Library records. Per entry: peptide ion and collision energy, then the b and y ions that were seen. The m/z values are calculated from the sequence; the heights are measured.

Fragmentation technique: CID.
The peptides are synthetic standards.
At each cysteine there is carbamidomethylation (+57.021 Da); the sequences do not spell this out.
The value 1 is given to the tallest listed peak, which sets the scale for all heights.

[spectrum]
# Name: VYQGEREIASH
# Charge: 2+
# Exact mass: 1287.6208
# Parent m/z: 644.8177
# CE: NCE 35
| ProductMz | Height | Ion |
| ----- | ----- | ----- |
| 243.109 | 0.09 | y2 |
| 263.139 | 0.03 | b2 |
| 314.146 | 0.13 | y3 |
| 356.690 | 0.03 | y6^2+ |
| 391.198 | 0.02 | b3 |
| 427.230 | 0.06 | y4 |
| 448.219 | 0.01 | b4 |
| 449.723 | 0.02 | y8^2+ |
| 488.248 | 0.02 | b8^2+ |
| 513.752 | 0.14 | y9^2+ |
| 523.767 | 0.02 | b9^2+ |
| 556.273 | 0.02 | y5 |
| 567.283 | 1.00 | b10^2+ |
| 577.262 | 0.06 | b5 |
| 595.283 | 0.17 | y10^2+ |
| 712.374 | 0.07 | y6 |
| 841.416 | 0.06 | y7 |
| 862.405 | 0.05 | b7 |
| 898.438 | 0.11 | y8 |
| 975.489 | 0.19 | b8 |
| 1026.496 | 0.06 | y9 |
| 1046.526 | 0.30 | b9 |
| 1133.559 | 0.21 | b10 |

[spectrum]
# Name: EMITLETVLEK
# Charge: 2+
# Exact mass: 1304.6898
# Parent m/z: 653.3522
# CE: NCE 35
| ProductMz | Height | Ion |
| ----- | ----- | ----- |
| 261.090 | 0.10 | b2 |
| 276.155 | 0.07 | y2 |
| 374.174 | 0.08 | b3 |
| 389.239 | 0.19 | y3 |
| 466.769 | 0.06 | y8^2+ |
| 475.222 | 0.03 | b4 |
| 488.308 | 0.18 | y4 |
| 523.311 | 0.19 | y9^2+ |
| 588.306 | 0.09 | b5 |
| 589.356 | 0.53 | y5 |
| 717.349 | 0.05 | b6 |
| 718.398 | 1.00 | y6 |
| 818.396 | 0.03 | b7 |
| 831.482 | 0.48 | y7 |
| 917.465 | 0.03 | b8 |
| 932.530 | 0.74 | y8 |
| 1030.549 | 0.03 | b9 |
| 1045.614 | 0.24 | y9 |
| 1159.592 | 0.03 | b10 |

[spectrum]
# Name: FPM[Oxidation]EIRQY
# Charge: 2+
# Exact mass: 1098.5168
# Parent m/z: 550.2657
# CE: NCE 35
| ProductMz | Height | Ion |
| ----- | ----- | ----- |
| 182.081 | 0.02 | y1 |
| 245.128 | 0.05 | b2 |
| 310.140 | 0.02 | y2 |
| 392.164 | 0.01 | b3 |
| 428.205 | 0.16 | y6^2+ |
| 459.729 | 0.16 | b7^2+ |
| 466.241 | 0.14 | y3 |
| 476.731 | 1.00 | y7^2+ |
| 521.206 | 0.06 | b4 |
| 579.325 | 0.12 | y4 |
| 634.291 | 0.04 | b5 |
| 708.367 | 0.13 | y5 |
| 790.392 | 0.05 | b6 |
| 855.403 | 0.17 | y6 |
| 918.450 | 0.02 | b7 |
| 952.456 | 0.02 | y7 |

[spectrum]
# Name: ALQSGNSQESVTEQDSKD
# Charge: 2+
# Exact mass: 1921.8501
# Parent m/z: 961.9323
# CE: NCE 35
| ProductMz | Height | Ion |
| ----- | ----- | ----- |
| 313.187 | 0.04 | b3 |
| 349.172 | 0.09 | y3 |
| 400.219 | 0.05 | b4 |
| 457.241 | 0.01 | b5 |
| 464.199 | 0.14 | y4 |
| 571.283 | 0.04 | b6 |
| 592.257 | 0.17 | y5 |
| 658.315 | 0.04 | b7 |
| 676.794 | 0.01 | y12^2+ |
| 721.300 | 0.26 | y6 |
| 733.816 | 0.03 | y13^2+ |
| 762.326 | 0.03 | y14^2+ |
| 786.374 | 0.07 | b8 |
| 805.842 | 0.14 | y15^2+ |
| 822.348 | 1.00 | y7 |
| 869.872 | 0.33 | y16^2+ |
| 895.414 | 0.02 | b17^2+ |
| 915.417 | 0.16 | b9 |
| 921.416 | 0.14 | y8 |
| 926.414 | 0.10 | y17^2+ |
| 1002.449 | 0.02 | b10 |
| 1008.448 | 0.31 | y9 |
| 1101.517 | 0.31 | b11 |
| 1137.491 | 0.19 | y10 |
| 1202.565 | 0.11 | b12 |
| 1265.549 | 0.13 | y11 |
| 1331.607 | 0.11 | b13 |
| 1352.581 | 0.13 | y12 |
| 1459.666 | 0.18 | b14 |
| 1466.624 | 0.05 | y13 |
| 1523.646 | 0.07 | y14 |
| 1574.693 | 0.15 | b15 |
| 1610.678 | 0.17 | y15 |
| 1661.725 | 0.05 | b16 |

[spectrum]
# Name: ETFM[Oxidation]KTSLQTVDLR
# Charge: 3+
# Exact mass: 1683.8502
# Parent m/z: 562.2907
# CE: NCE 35
| ProductMz | Height | Ion |
| ----- | ----- | ----- |
| 288.203 | 0.59 | y2 |
| 302.177 | 0.12 | y5^2+ |
| 366.206 | 0.12 | y6^2+ |
| 403.230 | 0.47 | y3 |
| 422.748 | 0.12 | y7^2+ |
| 477.734 | 0.12 | b8^2+ |
| 502.298 | 0.47 | y4 |
| 541.763 | 0.24 | b9^2+ |
| 580.835 | 0.18 | y10^2+ |
| 592.287 | 0.06 | b10^2+ |
| 603.346 | 1.00 | y5 |
| 641.821 | 0.06 | b11^2+ |
| 654.353 | 0.18 | y11^2+ |
| 699.334 | 0.47 | b12^2+ |
| 727.887 | 0.35 | y12^2+ |
| 731.405 | 0.47 | y6 |

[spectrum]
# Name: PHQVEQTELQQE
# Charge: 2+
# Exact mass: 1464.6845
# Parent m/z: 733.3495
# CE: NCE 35
| ProductMz | Height | Ion |
| ----- | ----- | ----- |
| 235.119 | 0.05 | b2 |
| 276.119 | 0.19 | y2 |
| 363.178 | 0.05 | b3 |
| 404.178 | 0.09 | y3 |
| 462.246 | 0.15 | b4 |
| 475.222 | 0.07 | b8^2+ |
| 517.262 | 0.16 | y4 |
| 531.764 | 0.07 | b9^2+ |
| 591.289 | 0.19 | b5 |
| 595.794 | 0.26 | b10^2+ |
| 646.304 | 0.17 | y5 |
| 659.823 | 1.00 | b11^2+ |
| 684.823 | 0.09 | y11^2+ |
| 719.347 | 0.27 | b6 |
| 747.352 | 0.07 | y6 |
| 820.395 | 0.21 | b7 |
| 875.411 | 0.12 | y7 |
| 949.437 | 0.42 | b8 |
| 1004.453 | 0.10 | y8 |
| 1062.521 | 0.65 | b9 |
| 1103.521 | 0.05 | y9 |
| 1190.580 | 0.78 | b10 |
| 1318.639 | 0.02 | b11 |

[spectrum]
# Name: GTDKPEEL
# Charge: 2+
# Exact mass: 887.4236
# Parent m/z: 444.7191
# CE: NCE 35
| ProductMz | Height | Ion |
| ----- | ----- | ----- |
| 132.102 | 0.11 | y1 |
| 159.076 | 0.13 | b2 |
| 261.145 | 0.07 | y2 |
| 274.103 | 0.02 | b3 |
| 365.685 | 0.03 | y6^2+ |
| 379.172 | 0.24 | b7^2+ |
| 402.198 | 0.07 | b4 |
| 416.208 | 0.03 | y7^2+ |
| 487.240 | 0.14 | y4 |
| 615.335 | 0.06 | y5 |
| 628.294 | 0.23 | b6 |
| 730.362 | 0.48 | y6 |
| 757.336 | 1.00 | b7 |

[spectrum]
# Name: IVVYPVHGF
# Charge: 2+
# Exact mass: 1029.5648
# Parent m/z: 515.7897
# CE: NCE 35
| ProductMz | Height | Ion |
| ----- | ----- | ----- |
| 213.160 | 0.40 | b2 |
| 312.228 | 0.15 | b3 |
| 360.167 | 0.02 | y3 |
| 409.713 | 0.11 | y7^2+ |
| 433.250 | 0.02 | b8^2+ |
| 459.235 | 0.07 | y4 |
| 475.292 | 0.09 | b4 |
| 556.288 | 0.26 | y5 |
| 671.413 | 0.02 | b6 |
| 719.351 | 0.37 | y6 |
| 818.420 | 1.00 | y7 |
| 917.488 | 0.04 | y8 |

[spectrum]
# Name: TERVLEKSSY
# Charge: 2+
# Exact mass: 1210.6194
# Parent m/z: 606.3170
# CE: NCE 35
| ProductMz | Height | Ion |
| ----- | ----- | ----- |
| 182.081 | 0.09 | y1 |
| 269.113 | 0.13 | y2 |
| 356.145 | 0.11 | y3 |
| 387.199 | 0.11 | b3 |
| 428.748 | 0.11 | b7^2+ |
| 472.264 | 0.65 | b8^2+ |
| 484.240 | 0.27 | y4 |
| 486.267 | 0.11 | b4 |
| 491.272 | 0.24 | y8^2+ |
| 515.780 | 1.00 | b9^2+ |
| 555.793 | 0.05 | y9^2+ |
| 599.351 | 0.38 | b5 |
| 613.283 | 0.04 | y5 |
| 726.367 | 0.04 | y6 |
| 728.394 | 0.78 | b6 |
| 825.435 | 0.05 | y7 |
| 856.489 | 0.95 | b7 |
| 943.521 | 0.11 | b8 |
| 1030.553 | 0.02 | b9 |

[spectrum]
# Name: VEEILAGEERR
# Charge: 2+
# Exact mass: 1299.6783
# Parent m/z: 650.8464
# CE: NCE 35
| ProductMz | Height | Ion |
| ----- | ----- | ----- |
| 229.118 | 0.14 | b2 |
| 323.667 | 0.02 | y5^2+ |
| 331.220 | 0.35 | y2 |
| 358.161 | 0.25 | b3 |
| 359.186 | 0.07 | y6^2+ |
| 415.728 | 0.07 | y7^2+ |
| 460.263 | 0.21 | y3 |
| 471.245 | 0.15 | b4 |
| 472.270 | 0.41 | y8^2+ |
| 536.791 | 1.00 | y9^2+ |
| 563.791 | 0.02 | b10^2+ |
| 584.329 | 0.07 | b5 |
| 589.305 | 0.03 | y4 |
| 601.312 | 0.09 | y10^2+ |
| 655.366 | 0.03 | b6 |
| 712.388 | 0.02 | b7 |
| 717.364 | 0.15 | y6 |
| 830.448 | 0.10 | y7 |
| 841.430 | 0.09 | b8 |
| 943.532 | 0.02 | y8 |
| 970.473 | 0.13 | b9 |
| 1126.574 | 0.24 | b10 |

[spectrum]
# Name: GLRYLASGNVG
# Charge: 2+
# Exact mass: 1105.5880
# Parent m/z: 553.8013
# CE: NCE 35
| ProductMz | Height | Ion |
| ----- | ----- | ----- |
| 175.108 | 0.01 | y2 |
| 327.214 | 0.02 | b3 |
| 346.172 | 0.01 | y4 |
| 433.204 | 0.03 | y5 |
| 466.751 | 0.09 | b9^2+ |
| 504.241 | 0.04 | y6 |
| 516.285 | 1.00 | b10^2+ |
| 603.361 | 0.05 | b5 |
| 674.398 | 0.09 | b6 |
| 761.430 | 0.04 | b7 |
| 780.389 | 0.02 | y8 |
| 818.452 | 0.01 | b8 |
| 932.495 | 0.07 | b9 |

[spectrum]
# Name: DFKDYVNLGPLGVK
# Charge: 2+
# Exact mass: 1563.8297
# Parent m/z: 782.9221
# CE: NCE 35
| ProductMz | Height | Ion |
| ----- | ----- | ----- |
| 303.203 | 0.05 | y3 |
| 391.198 | 0.05 | b3 |
| 506.225 | 0.21 | b4 |
| 513.340 | 0.13 | y5 |
| 570.361 | 0.41 | y6 |
| 575.282 | 0.11 | b10^2+ |
| 631.824 | 0.01 | b11^2+ |
| 651.874 | 0.65 | y12^2+ |
| 660.335 | 0.02 | b12^2+ |
| 669.288 | 0.14 | b5 |
| 683.445 | 0.15 | y7 |
| 709.869 | 0.03 | b13^2+ |
| 725.409 | 1.00 | y13^2+ |
| 768.356 | 0.20 | b6 |
| 797.488 | 0.43 | y8 |
| 882.399 | 0.04 | b7 |
| 896.556 | 0.35 | y9 |
| 995.483 | 0.12 | b8 |
| 1052.505 | 0.05 | b9 |
| 1059.620 | 0.36 | y10 |
| 1174.647 | 0.53 | y11 |
| 1262.642 | 0.04 | b11 |
| 1302.742 | 0.04 | y12 |
| 1319.663 | 0.02 | b12 |
| 1418.731 | 0.05 | b13 |